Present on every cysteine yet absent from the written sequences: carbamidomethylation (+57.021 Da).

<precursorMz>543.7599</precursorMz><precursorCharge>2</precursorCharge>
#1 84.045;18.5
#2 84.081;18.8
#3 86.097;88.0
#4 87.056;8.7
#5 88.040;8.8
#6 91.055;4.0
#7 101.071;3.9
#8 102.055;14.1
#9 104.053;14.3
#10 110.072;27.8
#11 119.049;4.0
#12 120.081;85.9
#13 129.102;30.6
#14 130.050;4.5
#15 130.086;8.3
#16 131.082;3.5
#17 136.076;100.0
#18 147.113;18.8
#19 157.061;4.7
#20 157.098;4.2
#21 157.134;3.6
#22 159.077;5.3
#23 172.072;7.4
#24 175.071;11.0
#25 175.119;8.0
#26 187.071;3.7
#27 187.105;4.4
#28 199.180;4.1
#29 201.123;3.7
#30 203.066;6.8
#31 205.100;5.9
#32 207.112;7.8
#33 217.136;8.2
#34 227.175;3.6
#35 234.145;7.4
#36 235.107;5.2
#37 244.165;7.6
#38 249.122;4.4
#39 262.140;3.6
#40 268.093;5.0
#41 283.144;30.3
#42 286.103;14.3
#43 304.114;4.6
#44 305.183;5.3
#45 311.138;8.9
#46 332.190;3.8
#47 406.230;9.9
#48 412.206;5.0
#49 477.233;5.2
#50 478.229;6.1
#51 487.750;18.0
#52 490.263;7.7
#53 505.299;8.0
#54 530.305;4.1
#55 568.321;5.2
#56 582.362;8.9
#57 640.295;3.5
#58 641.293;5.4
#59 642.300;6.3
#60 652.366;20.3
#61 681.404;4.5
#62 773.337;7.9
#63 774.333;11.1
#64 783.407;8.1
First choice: DSTMFVTASK
Confidence in the match: 99%
Lower-ranked matches: n/a
Modifications: none | Molecular formula: C46H75N11O17S | Calculated monoisotopic mass: 1085.5063 Da | Bond coverage: 8 of 9 | Protein match: Eukaryotic translation initiation factor 3 subunit I (v1g239264, A7RM20) | Protein positions: 195-204 | Taxon: Nematostella vectensis | Order not fixed by the main ion series: D1-S2
Peaks accounted for:
#1 84.045;18.5 none
#2 84.081;18.8 immonium K-17
#3 86.097;88.0 none
#4 87.056;8.7 none
#5 88.040;8.8 a1
#6 91.055;4.0 none
#7 101.071;3.9 none
#8 102.055;14.1 none
#9 104.053;14.3 immonium M
#10 110.072;27.8 none
#11 119.049;4.0 none
#12 120.081;85.9 immonium F
#13 129.102;30.6 y1-18
#14 130.050;4.5 none
#15 130.086;8.3 y1-17
#16 131.082;3.5 none
#17 136.076;100.0 none
#18 147.113;18.8 y1
#19 157.061;4.7 none
#20 157.098;4.2 none
#21 157.134;3.6 none
#22 159.077;5.3 none
#23 172.072;7.4 none
#24 175.071;11.0 a2
#25 175.119;8.0 none
#26 187.071;3.7 none
#27 187.105;4.4 none
#28 199.180;4.1 none
#29 201.123;3.7 none
#30 203.066;6.8 b2
#31 205.100;5.9 none
#32 207.112;7.8 none
#33 217.136;8.2 none
#34 227.175;3.6 none
#35 234.145;7.4 y2
#36 235.107;5.2 none
#37 244.165;7.6 none
#38 249.122;4.4 none
#39 262.140;3.6 none
#40 268.093;5.0 none
#41 283.144;30.3 none
#42 286.103;14.3 b3-18
#43 304.114;4.6 b3
#44 305.183;5.3 y3
#45 311.138;8.9 none
#46 332.190;3.8 none
#47 406.230;9.9 y4
#48 412.206;5.0 none
#49 477.233;5.2 none
#50 478.229;6.1 none
#51 487.750;18.0 none
#52 490.263;7.7 none
#53 505.299;8.0 y5
#54 530.305;4.1 none
#55 568.321;5.2 none
#56 582.362;8.9 none
#57 640.295;3.5 none
#58 641.293;5.4 none
#59 642.300;6.3 none
#60 652.366;20.3 y6
#61 681.404;4.5 none
#62 773.337;7.9 none
#63 774.333;11.1 none
#64 783.407;8.1 y7

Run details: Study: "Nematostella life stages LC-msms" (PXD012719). The material is from Nematostella vectensis. Enzymatic digestion was performed using trypsin. Which instrument and fragmentation? Q Exactive and HCD.